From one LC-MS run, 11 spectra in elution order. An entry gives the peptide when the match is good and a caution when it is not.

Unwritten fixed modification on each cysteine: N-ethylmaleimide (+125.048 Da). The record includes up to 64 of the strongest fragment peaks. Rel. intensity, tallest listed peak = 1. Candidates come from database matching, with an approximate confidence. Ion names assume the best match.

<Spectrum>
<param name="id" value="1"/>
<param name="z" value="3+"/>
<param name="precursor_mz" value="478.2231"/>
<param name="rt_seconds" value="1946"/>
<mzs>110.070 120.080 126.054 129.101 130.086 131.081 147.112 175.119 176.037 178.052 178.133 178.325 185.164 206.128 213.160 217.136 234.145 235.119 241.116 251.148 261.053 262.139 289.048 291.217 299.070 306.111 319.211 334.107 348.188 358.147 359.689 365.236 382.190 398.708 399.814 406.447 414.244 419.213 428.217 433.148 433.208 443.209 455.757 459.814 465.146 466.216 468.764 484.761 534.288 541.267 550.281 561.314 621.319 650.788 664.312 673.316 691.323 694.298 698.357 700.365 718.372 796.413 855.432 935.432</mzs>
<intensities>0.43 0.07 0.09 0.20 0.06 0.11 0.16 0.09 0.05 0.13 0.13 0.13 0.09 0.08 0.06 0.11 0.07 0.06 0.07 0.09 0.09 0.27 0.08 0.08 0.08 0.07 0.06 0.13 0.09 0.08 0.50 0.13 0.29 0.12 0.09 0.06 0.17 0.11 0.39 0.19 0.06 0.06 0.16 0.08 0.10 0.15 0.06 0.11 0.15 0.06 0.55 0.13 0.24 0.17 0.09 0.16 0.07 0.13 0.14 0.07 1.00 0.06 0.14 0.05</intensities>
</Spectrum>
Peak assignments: 718.372 y7, 359.689 y7(2+), 110.070 immonium H, 428.217 y8(2+), 621.319 y6, 129.101 y1-H2O, 147.112 y1, 534.288 y5, 855.432 y8, 484.761 y9(2+), 419.213 y8-H2O(2+), 348.188 y3, 234.145 y2, 700.365 y7-H2O, 130.086 y1-NH3
Interpretation: SCM[+15.9949]IHPSSVNSK via the M+2 peak
Certainty: probable, 90%
Molecular formula: C58H95N17O21S2; Intensity explained: 40%; Bonds covered: 8 of 11; Stretches of unproven order: S1-M3, S8-V9

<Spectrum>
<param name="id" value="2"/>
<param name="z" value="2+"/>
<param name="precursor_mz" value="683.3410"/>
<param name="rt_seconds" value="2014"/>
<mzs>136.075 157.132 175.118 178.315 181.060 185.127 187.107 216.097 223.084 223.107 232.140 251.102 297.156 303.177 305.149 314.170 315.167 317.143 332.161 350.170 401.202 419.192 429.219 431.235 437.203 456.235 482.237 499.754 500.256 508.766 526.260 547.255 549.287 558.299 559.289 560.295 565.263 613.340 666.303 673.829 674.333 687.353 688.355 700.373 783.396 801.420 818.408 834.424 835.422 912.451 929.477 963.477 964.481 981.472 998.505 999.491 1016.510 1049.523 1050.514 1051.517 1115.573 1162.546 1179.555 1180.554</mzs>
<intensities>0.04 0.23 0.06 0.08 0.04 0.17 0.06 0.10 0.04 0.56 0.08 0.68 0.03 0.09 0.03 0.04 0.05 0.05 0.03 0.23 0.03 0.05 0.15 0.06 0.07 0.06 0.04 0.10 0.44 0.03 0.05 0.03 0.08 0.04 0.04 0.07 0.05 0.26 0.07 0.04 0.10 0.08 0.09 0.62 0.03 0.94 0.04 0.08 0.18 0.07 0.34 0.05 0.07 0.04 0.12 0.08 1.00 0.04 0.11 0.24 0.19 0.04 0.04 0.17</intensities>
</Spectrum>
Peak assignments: 1016.510 y9, 801.420 y7, 251.102 b2, 700.373 y6, 223.107 a2, 500.256 y4, 929.477 y8, 613.340 y5, 350.170 b3, 157.132 int(IA-CO), 1115.573 y10, 185.127 int(IA), 429.219 y3, 998.505 y9-H2O, 674.333 precursor-H2O(2+), 216.097 int(SQ), 499.754 y9-H2O(2+), 549.287 y10-H2O(2+), 999.491 y9-NH3, 912.451 y8-NH3, 666.303 b6, 437.203 b4, 456.235 y8-H2O(2+), 187.107 int(VS), 175.118 y1, 317.143 int(SQT), 419.192 b4-H2O, 565.263 b5, 315.167 int(VSQ), 558.299 y10(2+), 136.075 immonium Y, 332.161 b3-H2O, 297.156 int(VSQ-H2O), 508.766 y9(2+), 547.255 b5-H2O
Interpretation: SYVSQTSIAH[+15.9949]TR
Certainty: likely, 75%
Runners-up: none of these [unlikely, 25%]

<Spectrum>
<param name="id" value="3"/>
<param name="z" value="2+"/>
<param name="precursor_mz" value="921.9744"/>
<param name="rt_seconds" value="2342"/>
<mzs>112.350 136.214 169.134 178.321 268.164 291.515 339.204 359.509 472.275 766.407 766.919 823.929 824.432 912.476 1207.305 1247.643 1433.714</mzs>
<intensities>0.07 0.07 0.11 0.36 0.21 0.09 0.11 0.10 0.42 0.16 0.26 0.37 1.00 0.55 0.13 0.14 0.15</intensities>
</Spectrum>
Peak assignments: 472.275 y4, 268.164 b3, 1433.714 y14, 1247.643 y12, 339.204 b4
Interpretation: APVAADATSTTQTGVPVEK
Certainty: probable, 90%
Molecular formula: C78H131N21O30; Intensity explained: 24%; Bonds covered: 5 of 18; Stretches of unproven order: A1-V3, D6-A7, T8-V15, P16-K19

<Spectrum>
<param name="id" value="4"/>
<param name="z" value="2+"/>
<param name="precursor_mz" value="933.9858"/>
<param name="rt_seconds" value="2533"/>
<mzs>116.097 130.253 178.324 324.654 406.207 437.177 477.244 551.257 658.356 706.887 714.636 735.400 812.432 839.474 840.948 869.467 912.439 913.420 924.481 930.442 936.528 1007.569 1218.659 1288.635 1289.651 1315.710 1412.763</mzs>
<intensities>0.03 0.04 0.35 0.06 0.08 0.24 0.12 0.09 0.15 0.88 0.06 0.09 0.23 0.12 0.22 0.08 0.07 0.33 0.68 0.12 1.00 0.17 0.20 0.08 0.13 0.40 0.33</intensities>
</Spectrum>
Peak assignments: 936.528 y10, 706.887 y15(2+), 924.481 precursor-H2O(2+), 1315.710 y14, 913.420 b11-NH3, 1412.763 y15, 437.177 b6-NH3, 812.432 y18(2+), 840.948 y19(2+), 1218.659 y13, 1007.569 y11, 658.356 y14(2+), 930.442 b11, 477.244 int(PPPNA), 839.474 y9, 551.257 b7, 735.400 y16(2+), 406.207 int(PPPN), 912.439 b11-H2O
Interpretation: QGGPGGPPPNAPPPALSGAAR via the M+1 peak
Certainty: confident, 99%
Molecular formula: C81H128N26O25; Intensity explained: 87%; Bonds covered: 9 of 20; Stretches of unproven order: Q1-G2, P4-G5, P9-N10, P13-R21

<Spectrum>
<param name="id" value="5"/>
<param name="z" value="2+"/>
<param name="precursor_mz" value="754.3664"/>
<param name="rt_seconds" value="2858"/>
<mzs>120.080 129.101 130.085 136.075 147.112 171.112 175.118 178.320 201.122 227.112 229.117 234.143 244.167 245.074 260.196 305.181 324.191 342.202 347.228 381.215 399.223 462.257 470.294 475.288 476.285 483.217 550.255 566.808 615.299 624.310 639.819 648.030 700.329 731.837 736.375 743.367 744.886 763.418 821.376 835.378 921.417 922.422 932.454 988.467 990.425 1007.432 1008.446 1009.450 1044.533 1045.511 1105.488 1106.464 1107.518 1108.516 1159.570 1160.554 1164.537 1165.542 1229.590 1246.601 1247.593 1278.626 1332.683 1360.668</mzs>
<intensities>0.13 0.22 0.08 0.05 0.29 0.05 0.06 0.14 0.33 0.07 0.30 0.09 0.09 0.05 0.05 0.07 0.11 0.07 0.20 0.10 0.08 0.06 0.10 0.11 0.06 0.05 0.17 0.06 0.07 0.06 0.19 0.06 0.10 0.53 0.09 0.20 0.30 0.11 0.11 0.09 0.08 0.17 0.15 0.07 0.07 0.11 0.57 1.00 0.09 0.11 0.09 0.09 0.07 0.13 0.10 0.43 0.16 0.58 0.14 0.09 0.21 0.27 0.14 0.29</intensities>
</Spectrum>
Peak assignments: 1009.450 y10 isotope, 1165.542 y12 isotope, 1008.446 y10, 201.122 a2, 229.117 b2, 147.112 y1, 129.101 y1-H2O, 922.422 y9 isotope, 1164.537 y12, 1108.516 y11 isotope, 475.288 y5, 324.191 b3-H2O, 381.215 b4-H2O, 234.143 y2, 399.223 b4, 921.417 y9, 130.085 y1-NH3, 1107.518 y11, 305.181 y3, 990.425 y10-H2O, 342.202 b3
Interpretation: EVLGVSSDEDGLASK via the M+2 peak
Certainty: probable, 90%
Molecular formula: C62H104N16O27; Intensity explained: 45%; Bonds covered: 9 of 14; Stretches of unproven order: E1-V2, S7-D10, G11-L12

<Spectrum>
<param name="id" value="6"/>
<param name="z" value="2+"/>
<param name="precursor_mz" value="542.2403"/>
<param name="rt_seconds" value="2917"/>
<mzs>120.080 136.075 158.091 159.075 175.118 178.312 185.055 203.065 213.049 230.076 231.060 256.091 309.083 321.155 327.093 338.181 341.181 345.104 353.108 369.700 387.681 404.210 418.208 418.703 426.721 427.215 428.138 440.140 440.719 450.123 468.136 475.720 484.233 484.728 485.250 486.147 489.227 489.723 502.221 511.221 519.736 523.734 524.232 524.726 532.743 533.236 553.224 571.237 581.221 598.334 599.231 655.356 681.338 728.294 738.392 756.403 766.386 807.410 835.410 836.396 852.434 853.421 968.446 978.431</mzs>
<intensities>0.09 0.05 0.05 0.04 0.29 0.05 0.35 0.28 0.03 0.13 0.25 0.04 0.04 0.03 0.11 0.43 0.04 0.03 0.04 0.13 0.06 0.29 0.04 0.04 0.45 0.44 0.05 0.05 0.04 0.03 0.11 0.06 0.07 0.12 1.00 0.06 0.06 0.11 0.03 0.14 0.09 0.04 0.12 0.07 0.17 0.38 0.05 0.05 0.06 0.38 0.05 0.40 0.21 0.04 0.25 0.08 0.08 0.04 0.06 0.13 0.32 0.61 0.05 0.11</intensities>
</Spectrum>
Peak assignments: 485.250 y3, 853.421 y7, 427.215 y7(2+), 338.181 y2, 655.356 y5, 598.334 y4, 533.236 precursor-H2O(2+), 175.118 y1, 203.065 a2, 231.060 b2, 738.392 y6-H2O, 369.700 y6-H2O(2+), 836.396 y7-NH3, 484.728 y8(2+), 468.136 b5-H2O, 120.080 immonium F, 756.403 y6, 475.720 y8-H2O(2+), 835.410 y7-H2O, 581.221 b6-H2O, 486.147 b5, 158.091 y1-NH3, 599.231 b6, 968.446 y8, 571.237 a6, 136.075 immonium Y, 418.703 y7-NH3(2+), 256.091 int(N[-17.0265]TG), 418.208 y7-H2O(2+), 159.075 int(TG), 728.294 b7-H2O, 321.155 y2-NH3, 213.049 b2-H2O
Interpretation: DDN[-17.0265]TGLFYR
Certainty: likely, 75%
Runners-up: none of these [unlikely, 25%]

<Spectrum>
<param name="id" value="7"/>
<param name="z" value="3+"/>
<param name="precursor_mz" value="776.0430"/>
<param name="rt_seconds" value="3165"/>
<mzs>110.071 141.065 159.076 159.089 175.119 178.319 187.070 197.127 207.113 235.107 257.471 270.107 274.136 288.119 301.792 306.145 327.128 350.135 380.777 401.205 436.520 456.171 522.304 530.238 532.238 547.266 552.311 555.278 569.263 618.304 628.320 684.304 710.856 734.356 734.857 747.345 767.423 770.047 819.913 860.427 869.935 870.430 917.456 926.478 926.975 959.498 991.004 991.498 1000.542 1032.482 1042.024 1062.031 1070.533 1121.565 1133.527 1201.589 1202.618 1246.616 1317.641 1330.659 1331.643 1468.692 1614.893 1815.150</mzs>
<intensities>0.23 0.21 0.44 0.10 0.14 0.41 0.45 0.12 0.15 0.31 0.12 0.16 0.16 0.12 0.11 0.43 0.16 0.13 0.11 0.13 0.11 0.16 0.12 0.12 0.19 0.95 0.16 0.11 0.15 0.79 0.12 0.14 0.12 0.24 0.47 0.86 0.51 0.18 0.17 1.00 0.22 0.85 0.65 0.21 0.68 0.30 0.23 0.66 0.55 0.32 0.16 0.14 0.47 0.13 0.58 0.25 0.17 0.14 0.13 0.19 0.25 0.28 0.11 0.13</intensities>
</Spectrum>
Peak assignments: 860.427 y8, 547.266 y5, 747.345 y7, 870.430 y16(2+) isotope, 618.304 y6, 926.975 y17(2+) isotope, 991.498 y18(2+) isotope, 917.456 y17-H2O(2+), 1070.533 y10-NH3, 734.857 y13(2+) isotope, 187.070 b2, 159.076 a2, 959.498 y9, 1201.589 y11, 734.356 y13(2+), 991.004 y18(2+), 110.071 immonium H, 869.935 y16(2+), 926.478 y17(2+), 1330.659 y12, 770.047 precursor-NH3(3+), 274.136 y5(2+), 456.171 b5-H2O, 270.107 int(EGT-H2O), 327.128 b4-H2O, 569.263 b6-H2O, 175.119 y1, 401.205 int(GTEI), 288.119 int(EGT), 530.238 y5-NH3
Interpretation: GEGTEITAVHENQVLEAPSGMR via the M+1 peak
Certainty: probable, 90%
Molecular formula: C96H157N29O36S; Intensity explained: 62%; Bonds covered: 13 of 21; Stretches of unproven order: G1-E2, G3-T4, T7-V9, N12-Q13, P18-M21

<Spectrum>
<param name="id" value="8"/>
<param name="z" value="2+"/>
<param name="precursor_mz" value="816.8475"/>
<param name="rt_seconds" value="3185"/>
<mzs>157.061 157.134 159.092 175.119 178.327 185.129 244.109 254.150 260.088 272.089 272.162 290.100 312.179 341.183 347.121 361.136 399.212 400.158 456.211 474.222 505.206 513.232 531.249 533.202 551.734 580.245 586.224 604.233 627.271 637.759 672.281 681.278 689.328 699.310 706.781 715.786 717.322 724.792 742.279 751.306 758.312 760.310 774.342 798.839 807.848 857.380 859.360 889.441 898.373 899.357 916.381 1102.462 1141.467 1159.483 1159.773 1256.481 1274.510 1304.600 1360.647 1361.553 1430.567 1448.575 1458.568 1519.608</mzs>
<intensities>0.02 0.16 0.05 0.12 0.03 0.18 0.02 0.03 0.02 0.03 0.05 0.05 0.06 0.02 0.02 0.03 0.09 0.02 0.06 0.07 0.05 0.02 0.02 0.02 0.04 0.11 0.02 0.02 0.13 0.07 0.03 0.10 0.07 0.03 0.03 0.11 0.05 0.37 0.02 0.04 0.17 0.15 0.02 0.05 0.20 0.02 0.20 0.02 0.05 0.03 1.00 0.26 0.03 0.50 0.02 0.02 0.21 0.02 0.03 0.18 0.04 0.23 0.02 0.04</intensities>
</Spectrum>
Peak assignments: 916.381 y7, 1159.483 y9, 724.792 y12(2+), 1102.462 y8, 1448.575 y12, 1274.510 y10, 807.848 precursor-H2O(2+), 859.360 y6, 185.129 b2, 1361.553 y11, 758.312 y5, 157.134 a2, 760.310 y13(2+), 627.271 y4, 175.119 y1, 580.245 y9(2+), 715.786 y12-H2O(2+), 681.278 y11(2+), 399.212 y3, 637.759 y10(2+), 474.222 b5, 689.328 a7, 312.179 y2, 456.211 b5-H2O, 272.162 b3, 898.373 y7-H2O, 159.092 immonium W, 290.100 int(SSD), 717.322 b7, 1430.567 y12-H2O, 751.306 y13-H2O(2+), 551.734 y8(2+), 1519.608 y13, 272.089 int(SSD-H2O), 361.136 int(ASSD), 254.150 b3-H2O, 899.357 y7-NH3, 1141.467 y9-H2O, 699.310 b7-H2O, 347.121 int(SSDG), 513.232 b6-H2O, 774.342 b8, 531.249 b6, 341.183 b4-H2O, 260.088 int(SDG), 857.380 b9-H2O, 244.109 int(GW)
Interpretation: LASSDGWGTMCSHR
Certainty: confident, 99%
Molecular formula: C67H101N21O23S2; Intensity explained: 93%; Bonds covered: 13 of 13; Stretches of unproven order: none

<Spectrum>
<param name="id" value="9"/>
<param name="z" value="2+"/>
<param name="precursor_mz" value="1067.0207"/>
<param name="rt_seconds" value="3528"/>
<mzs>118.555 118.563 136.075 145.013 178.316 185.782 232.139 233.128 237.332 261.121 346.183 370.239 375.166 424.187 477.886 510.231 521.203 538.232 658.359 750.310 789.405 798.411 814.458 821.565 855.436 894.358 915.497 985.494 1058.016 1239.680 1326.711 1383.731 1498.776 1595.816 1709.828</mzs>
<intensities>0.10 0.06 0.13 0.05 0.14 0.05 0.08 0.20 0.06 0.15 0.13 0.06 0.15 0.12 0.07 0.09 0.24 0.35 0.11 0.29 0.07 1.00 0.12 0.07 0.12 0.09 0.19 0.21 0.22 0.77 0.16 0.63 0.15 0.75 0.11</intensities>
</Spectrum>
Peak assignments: 798.411 y17(2+), 1239.680 y13, 1595.816 y17, 1383.731 y15, 538.232 b4, 750.310 b6, 521.203 b4-NH3, 1058.016 precursor-H2O(2+), 985.494 y20(2+), 233.128 a2, 915.497 y9, 1326.711 y14, 375.166 int(PYN), 1498.776 y16, 261.121 b2, 346.183 y3, 136.075 immonium Y, 814.458 y8, 424.187 b3, 855.436 y18(2+), 1709.828 y18, 658.359 y6, 510.231 a4, 894.358 b8, 232.139 y2, 789.405 y17-H2O(2+)
Interpretation: YPYNPN[+0.9840]GSPGGITGVQALNGR
Certainty: confident, 99%
Molecular formula: C93H141N27O31; Intensity explained: 91%; Bonds covered: 13 of 20; Stretches of unproven order: P9-I12, G14-V15, Q16-L18, G20-R21

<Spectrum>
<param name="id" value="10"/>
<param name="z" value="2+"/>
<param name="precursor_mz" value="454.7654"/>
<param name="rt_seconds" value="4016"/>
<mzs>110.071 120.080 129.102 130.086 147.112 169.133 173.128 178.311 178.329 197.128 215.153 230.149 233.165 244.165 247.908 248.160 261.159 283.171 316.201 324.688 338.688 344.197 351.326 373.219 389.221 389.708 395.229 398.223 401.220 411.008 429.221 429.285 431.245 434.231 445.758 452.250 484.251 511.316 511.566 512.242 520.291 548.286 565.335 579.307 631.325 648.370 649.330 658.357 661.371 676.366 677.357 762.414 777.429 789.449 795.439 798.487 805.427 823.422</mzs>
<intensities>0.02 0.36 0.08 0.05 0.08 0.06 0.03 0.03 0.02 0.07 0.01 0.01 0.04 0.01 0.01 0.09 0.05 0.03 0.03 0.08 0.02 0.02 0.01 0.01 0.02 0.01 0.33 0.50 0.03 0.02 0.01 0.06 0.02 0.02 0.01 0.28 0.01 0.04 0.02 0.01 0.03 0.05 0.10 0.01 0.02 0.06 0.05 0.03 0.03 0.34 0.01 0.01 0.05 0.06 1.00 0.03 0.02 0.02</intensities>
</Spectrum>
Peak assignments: 795.439 y7, 398.223 y7(2+), 120.080 immonium F, 395.229 y3, 452.250 y4, 565.335 y5, 248.160 y2, 147.112 y1, 324.688 y6(2+), 129.102 y1-H2O, 197.128 int(T[-18.0106]I), 648.370 y6, 169.133 int(T[-18.0106]I-CO), 130.086 y1-NH3, 261.159 b2, 777.429 y7-H2O, 233.165 a2, 283.171 y5(2+), 316.201 a3, 401.220 int(FT[-18.0106]IG), 661.371 b6, 344.197 b3, 389.221 y7-H2O(2+), 389.708 y7-NH3(2+), 445.758 precursor-H2O(2+), 762.414 b7, 230.149 y2-H2O
Interpretation: LFT[-18.0106]IGFTK
Certainty: probable, 90%
Molecular formula: C46H69N9O10; Intensity explained: 77%; Bonds covered: 7 of 7; Stretches of unproven order: none

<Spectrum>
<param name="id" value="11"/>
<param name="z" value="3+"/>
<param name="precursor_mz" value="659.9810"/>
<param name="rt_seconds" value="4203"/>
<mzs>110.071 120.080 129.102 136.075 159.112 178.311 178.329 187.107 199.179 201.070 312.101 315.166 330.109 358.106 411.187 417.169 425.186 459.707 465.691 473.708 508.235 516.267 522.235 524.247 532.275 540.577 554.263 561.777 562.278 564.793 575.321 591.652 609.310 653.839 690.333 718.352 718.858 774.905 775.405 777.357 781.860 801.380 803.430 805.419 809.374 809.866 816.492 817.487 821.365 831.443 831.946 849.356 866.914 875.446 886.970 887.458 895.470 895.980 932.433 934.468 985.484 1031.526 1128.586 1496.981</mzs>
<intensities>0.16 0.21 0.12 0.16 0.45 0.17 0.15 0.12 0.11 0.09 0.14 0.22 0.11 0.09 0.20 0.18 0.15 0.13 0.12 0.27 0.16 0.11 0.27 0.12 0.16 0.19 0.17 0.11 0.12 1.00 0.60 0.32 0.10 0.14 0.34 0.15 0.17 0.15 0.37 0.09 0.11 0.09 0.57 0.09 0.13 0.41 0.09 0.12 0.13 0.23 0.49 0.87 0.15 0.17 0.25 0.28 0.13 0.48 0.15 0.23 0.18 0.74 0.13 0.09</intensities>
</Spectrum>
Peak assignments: 564.793 y10(2+), 849.356 b7, 1031.526 y9, 575.321 y5, 803.430 y7, 522.235 b9(2+), 473.708 b8(2+), 934.468 y8, 554.263 int(PPMLD), 110.071 immonium H, 932.433 y16(2+), 425.186 b7(2+), 1128.586 y10, 821.365 a7, 129.102 y1-H2O, 524.247 b5, 516.267 y9(2+)
Interpretation: ISAHDPCPPMLDPMVTK via the M+1 peak
Certainty: probable, 90%
Molecular formula: C86H137N21O26S3; Intensity explained: 40%; Bonds covered: 7 of 16; Stretches of unproven order: S2-D5, P6-C7, L11-D12, P13-K17

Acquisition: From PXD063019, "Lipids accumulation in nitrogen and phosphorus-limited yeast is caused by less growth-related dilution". Species listed for the study: Yarrowia lipolytica and Rhodotorula toruloides. The study tests whether lipid accumulation in nitrogen- or phosphorus-limited oleaginous yeasts comes from higher lipid biosynthetic flux or from less dilution by growth, using 13C-glucose tracing and quantitative proteomics in Rhodotorula toruloides and Yarrowia lipolytica. These runs are label-free, absolute-quantification proteomics of R. toruloides lysate spiked with the UPS2 standard and fractionated by reverse-phase HPLC. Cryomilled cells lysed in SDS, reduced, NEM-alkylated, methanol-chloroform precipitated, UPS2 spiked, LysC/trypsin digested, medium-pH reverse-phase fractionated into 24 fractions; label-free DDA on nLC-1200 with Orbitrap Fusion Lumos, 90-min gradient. Protease: trypsin. Fragmentation was carried out by HCD.